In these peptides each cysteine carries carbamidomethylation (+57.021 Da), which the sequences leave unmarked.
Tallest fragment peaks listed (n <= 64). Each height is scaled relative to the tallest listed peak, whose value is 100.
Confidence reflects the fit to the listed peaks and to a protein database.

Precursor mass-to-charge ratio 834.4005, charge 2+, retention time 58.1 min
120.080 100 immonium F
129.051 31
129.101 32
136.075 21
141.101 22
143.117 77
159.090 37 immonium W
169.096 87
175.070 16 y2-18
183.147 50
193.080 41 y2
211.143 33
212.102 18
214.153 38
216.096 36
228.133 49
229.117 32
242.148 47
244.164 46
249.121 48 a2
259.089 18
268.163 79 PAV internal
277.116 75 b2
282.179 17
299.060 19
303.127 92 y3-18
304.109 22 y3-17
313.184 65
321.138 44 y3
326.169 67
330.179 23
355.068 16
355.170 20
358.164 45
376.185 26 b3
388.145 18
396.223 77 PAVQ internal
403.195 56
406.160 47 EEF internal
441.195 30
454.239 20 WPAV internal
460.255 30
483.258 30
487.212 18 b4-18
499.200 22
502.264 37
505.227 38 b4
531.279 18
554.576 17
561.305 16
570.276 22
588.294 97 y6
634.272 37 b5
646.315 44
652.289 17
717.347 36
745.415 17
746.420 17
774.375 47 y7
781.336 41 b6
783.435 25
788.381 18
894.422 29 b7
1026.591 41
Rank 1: EFVEEFIWPAVQSS
P(correct): 0.98
Modifications: none
Formula: C79H110N16O24
Precursor mass error: -0.9 ppm
Explained intensity: 42%
Cleavage: one end was not made by the enzyme

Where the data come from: Sample details: material: liver. The sample was digested using trypsin. Fragmentation was done with HCD.